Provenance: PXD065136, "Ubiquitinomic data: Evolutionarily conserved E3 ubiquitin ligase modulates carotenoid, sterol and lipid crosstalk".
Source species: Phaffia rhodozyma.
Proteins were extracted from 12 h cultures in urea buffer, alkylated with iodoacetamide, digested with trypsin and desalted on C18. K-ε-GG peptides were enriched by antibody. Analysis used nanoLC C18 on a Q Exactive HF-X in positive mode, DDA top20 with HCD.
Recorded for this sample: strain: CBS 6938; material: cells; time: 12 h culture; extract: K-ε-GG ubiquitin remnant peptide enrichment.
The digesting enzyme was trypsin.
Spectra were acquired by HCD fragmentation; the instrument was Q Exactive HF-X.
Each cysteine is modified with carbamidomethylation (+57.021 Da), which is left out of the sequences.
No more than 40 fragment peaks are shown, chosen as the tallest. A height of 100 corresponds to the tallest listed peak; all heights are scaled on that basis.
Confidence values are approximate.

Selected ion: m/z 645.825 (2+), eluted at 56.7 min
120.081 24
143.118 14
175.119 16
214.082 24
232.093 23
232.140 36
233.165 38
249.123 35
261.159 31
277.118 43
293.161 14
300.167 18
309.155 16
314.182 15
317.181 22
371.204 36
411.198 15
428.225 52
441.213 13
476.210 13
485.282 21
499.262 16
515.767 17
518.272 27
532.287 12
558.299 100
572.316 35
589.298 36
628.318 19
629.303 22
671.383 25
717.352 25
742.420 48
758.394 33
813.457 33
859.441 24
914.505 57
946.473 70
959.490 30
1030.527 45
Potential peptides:
  SSGISTWSPVNR (confidence 0.99)
Modifications: none; Chemical formula: C55H87N17O19; Theoretical neutral mass: 1289.6364 Da; Matched intensity: 24%; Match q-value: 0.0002; Protein's organism: Phaffia rhodozyma
Fragment matches:
mz,ion
175.119,y1
214.082,b3-H2O
232.093,b3
371.204,y3-NH3
485.282,y4
572.316,y5
758.394,y6
859.441,y7
946.473,y8
Probable second peptide in the scan: EFVTAAIPASQR/2 at m/z 645.34, with b2 277.118, y5 558.299, y6 671.383, y7 742.420, y8 813.457, y9 914.505